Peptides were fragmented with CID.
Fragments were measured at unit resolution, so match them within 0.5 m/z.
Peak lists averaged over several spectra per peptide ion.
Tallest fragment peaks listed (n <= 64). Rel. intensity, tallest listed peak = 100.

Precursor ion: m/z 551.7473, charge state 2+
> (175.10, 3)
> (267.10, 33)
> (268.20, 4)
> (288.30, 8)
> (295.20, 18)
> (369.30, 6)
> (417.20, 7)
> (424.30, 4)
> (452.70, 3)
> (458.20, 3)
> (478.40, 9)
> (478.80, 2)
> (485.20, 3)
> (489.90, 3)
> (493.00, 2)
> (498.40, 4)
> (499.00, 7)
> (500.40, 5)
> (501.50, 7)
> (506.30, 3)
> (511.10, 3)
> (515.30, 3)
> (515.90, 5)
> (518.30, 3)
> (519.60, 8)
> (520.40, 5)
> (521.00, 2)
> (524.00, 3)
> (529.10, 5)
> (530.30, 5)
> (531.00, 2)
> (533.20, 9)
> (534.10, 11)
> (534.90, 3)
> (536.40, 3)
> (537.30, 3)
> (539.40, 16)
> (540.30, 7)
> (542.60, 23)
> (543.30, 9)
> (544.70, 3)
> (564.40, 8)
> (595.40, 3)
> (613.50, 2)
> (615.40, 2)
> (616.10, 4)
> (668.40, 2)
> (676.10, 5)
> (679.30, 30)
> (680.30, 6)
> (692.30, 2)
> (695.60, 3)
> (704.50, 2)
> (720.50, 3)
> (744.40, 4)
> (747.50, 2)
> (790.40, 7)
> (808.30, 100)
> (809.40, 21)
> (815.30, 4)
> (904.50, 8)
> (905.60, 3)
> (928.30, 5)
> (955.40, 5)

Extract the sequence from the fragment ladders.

The precursor, m/z 551.7473 with charge state 2+, has neutral mass 1101.480 Da.

y fragments, read from the C-terminus, starting with one water and one proton (19.018):
y1 175.10: +156.08 = R
y2 288.30: +113.20 = L/I
y3 417.20: +128.90 = E
y4 564.40: +147.20 = tentatively F, or M(+15.99)
y5 679.30: +114.90 = D
y6 808.30: +129.00 = E
y7 955.40: +147.10 = F
Between the last y ion and the whole peptide (MH+): 147.09 = F

b fragments, read from the N-terminus, starting with one proton (1.007):
b2 295.20: +294.19 = a gap that fits F + F, or F + M(+15.99), or M + Y, or M(+15.99) + M(+15.99) (order open)
b3 424.30: +129.10 = E
b4 539.40: +115.10 = D
b6 815.30: +275.90 = a gap that fits E + F, or E + M(+15.99), or L/I + Y (order open)
b7 928.30: +113.00 = L/I
Taking water and the last b ion from MH+ leaves 156.18 = R

Combined: FFED(147.20 Da)ELR. These steps give only the mass of each gap. L = Leu or Ile.

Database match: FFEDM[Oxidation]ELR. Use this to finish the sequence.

147.20: M[Oxidation], 147.035 by calculation
Whole peptide: calculated 1101.480 Da, measured 1101.480.

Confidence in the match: confident
What each peak is: 175.10 = y_1, 288.30 = y_2, 417.20 = y_3, 564.40 = y_4, 679.30 = y_5, 808.30 = y_6, 955.40 = y_7, 478.40 = y_7++, 295.20 = b_2, 424.30 = b_3, 539.40 = b_4, 815.30 = b_6, 928.30 = b_7, 790.40 = y_6-H2O, 668.40 = b_5-H2O, 267.10 = a_2, 542.60 = p-H2O++, 540.30 = b_4 isotope, 680.30 = y_5 isotope, 809.40 = y_6 isotope